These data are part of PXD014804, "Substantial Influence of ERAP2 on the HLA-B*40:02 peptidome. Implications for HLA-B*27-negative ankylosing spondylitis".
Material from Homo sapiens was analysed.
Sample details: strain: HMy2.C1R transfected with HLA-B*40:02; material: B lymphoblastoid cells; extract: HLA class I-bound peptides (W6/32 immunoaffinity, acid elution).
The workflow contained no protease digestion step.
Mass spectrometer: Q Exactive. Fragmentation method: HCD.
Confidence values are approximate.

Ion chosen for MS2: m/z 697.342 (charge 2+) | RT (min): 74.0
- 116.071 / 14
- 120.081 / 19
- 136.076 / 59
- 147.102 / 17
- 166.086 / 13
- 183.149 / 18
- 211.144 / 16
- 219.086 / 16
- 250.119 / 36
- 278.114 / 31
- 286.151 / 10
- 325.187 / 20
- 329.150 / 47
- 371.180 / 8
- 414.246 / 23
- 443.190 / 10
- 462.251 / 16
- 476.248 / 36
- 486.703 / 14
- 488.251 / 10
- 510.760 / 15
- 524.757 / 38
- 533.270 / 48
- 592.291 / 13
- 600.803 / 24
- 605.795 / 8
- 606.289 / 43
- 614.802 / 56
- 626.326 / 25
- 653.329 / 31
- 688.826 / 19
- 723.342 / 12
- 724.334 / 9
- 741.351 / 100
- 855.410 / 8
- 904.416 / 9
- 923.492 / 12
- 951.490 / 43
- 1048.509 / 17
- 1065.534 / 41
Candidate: REKPDDPLNYF
Certainty: high
Lower-ranked matches: none
Intensity explained: 84% | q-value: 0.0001 | Neutral mass: 1392.669 Da
Explained peaks:
m/z 166.09: y1
m/z 329.15: y2
m/z 443.19: y3
m/z 653.33: y5
m/z 286.15: b2
m/z 414.25: b3
m/z 626.33: b5
m/z 741.35: b6
m/z 371.18: b6^2
m/z 951.49: b8
m/z 476.25: b8^2
m/z 1065.53: b9
m/z 533.27: b9^2
m/z 614.80: b10^2
m/z 723.34: b6-H2O
m/z 1048.51: b9-NH3
m/z 524.76: b9-NH3^2
m/z 605.80: b10-H2O^2
m/z 606.29: b10-NH3^2
m/z 923.49: a8
m/z 688.83: p-NH3^2
m/z 183.15: internal PL-CO
m/z 211.14: internal PL
m/z 250.12: internal NY-CO
m/z 278.11: internal NY
m/z 325.19: internal PLN
m/z 488.25: internal PLNY
m/z 120.08: imm. F
m/z 136.08: imm. Y